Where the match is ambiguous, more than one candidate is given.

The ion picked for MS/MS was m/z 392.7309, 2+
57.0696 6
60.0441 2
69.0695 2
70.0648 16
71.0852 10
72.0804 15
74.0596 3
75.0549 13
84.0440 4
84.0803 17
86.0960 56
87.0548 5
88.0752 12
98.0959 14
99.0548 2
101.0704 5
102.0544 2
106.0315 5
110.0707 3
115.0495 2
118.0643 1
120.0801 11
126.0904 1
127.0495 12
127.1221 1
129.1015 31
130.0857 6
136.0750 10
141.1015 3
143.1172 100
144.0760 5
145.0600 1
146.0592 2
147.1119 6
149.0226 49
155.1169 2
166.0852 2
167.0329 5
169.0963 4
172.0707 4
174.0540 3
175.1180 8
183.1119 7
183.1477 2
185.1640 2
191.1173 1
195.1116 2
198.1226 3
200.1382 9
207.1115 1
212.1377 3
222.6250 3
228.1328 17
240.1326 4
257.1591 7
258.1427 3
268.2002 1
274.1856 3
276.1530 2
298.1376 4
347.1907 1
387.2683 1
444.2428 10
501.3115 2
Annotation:
P immonium: 70.0648
E-H2O immonium: 84.0440
K-NH3 immonium: 84.0803
L/I immonium: 86.0960
E immonium: 102.0544
y(1)-H2O: 129.1015
y(1)-NH3: 130.0857
int PA-CO: 141.1015
a(1): 143.1172
y(1): 147.1119
int PA: 169.0963
a(2): 200.1382
y(4)^2: 222.6250
b(2): 228.1328
y(2)-H2O: 258.1427
y(2): 276.1530
int PAE: 298.1376
y(3): 347.1907
y(4): 444.2428
Call: [Carbamidomethyl]-LGIPAEK, 0.70

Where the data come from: The sample: genotype: wild type. Proteins were digested with trypsin. Note that fragmentation was by HCD.